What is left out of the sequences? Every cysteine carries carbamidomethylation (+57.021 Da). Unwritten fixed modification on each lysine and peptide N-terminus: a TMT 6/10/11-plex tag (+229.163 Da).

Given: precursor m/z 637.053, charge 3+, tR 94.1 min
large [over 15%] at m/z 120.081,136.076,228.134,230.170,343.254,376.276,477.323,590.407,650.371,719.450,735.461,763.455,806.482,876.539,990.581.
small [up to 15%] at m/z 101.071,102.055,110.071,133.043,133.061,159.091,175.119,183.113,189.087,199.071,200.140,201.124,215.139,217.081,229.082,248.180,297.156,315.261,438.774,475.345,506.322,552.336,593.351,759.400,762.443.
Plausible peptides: {"IYSGILNLSEITK": 0.99}
Calculated monoisotopic mass: 1908.1338 Da; Cleavages seen: 12 of 12; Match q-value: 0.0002; Taxon: Canis lupus; Precursor neutral mass: 1908.137 Da; Order not shown by the fragments: none
Annotated peaks: 763.455 -> b5, 477.323 -> y2, 376.276 -> y1, 230.170 -> intact tag, 650.371 -> b4, 590.407 -> y3, 806.482 -> y5, 990.581 -> b7, 876.539 -> b6, 228.134 -> int LN, 136.076 -> imm. Y, 719.450 -> y4, 735.461 -> a5, 343.254 -> b1, 200.140 -> int LN-CO, 102.055 -> imm. E, 217.081 -> int SE, 183.113 -> int LS-H2O, 215.139 -> int IT, 506.322 -> b2, 593.351 -> b3, 315.261 -> a1, 189.087 -> int SE-CO, 201.124 -> int LS, 199.071 -> int SE-H2O

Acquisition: Species of origin: Canis lupus. Serum proteins reduced, alkylated, acetone precipitated, trypsin digested, TMT six-plex labeled, combined with internal standard pool; nanoLC C18 120 min gradient, Q Exactive Plus DDA Top8. Protein digestion was performed with trypsin.